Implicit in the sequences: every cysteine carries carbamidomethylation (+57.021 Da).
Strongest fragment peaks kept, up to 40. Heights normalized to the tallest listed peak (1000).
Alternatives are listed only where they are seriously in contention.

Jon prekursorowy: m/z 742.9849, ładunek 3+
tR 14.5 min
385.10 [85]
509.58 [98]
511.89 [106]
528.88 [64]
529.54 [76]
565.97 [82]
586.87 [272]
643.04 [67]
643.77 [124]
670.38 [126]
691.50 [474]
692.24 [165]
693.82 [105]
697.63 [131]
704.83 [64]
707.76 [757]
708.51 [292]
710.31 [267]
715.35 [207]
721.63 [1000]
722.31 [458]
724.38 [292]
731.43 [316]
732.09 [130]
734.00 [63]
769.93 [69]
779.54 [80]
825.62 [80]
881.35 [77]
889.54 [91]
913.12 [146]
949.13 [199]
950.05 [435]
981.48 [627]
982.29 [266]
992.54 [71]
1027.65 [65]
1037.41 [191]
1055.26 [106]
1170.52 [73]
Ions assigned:
b3-H2O	385.10
b8²⁺	529.54
b9²⁺	586.87
y10²⁺ or b10²⁺	643.77
y16³⁺	697.63
y5	708.51
y11²⁺	721.63
y12-H2O²⁺	769.93
y14²⁺	913.12
y15²⁺	981.48
y8	1055.26
y9	1170.52
Putative IDs:
1) HQHMHDRDDLYAEQM[Oxidation]ER 99%
Modified residues: oxidation on M15
Chemical formula: C90H135N31O32S2
Precursor mass error: -0.1 ppm
Share of listed intensity explained: 36%
Cleavages seen: 7 of 16
From protein: FACT complex subunit SPT16 (SUPT16H, Q9Y5B9)
Residues: 754-770
Precursor neutral mass: 2225.933 Da
Residues whose order the peaks leave open: M4-D6, R7-D8, L10-A12, E13-R17

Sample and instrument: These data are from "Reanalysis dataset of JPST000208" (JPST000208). The sample derives from Homo sapiens. Conditions of this sample: material: cultured cells; health: colorectal cancer; mixed cell lines: SW480 (non-metastatic) and SW620 (metastatic). The proteins underwent trypsin digestion. Recorded on LTQ Orbitrap Velos. The fragment scans are low resolution (about ±0.5 m/z).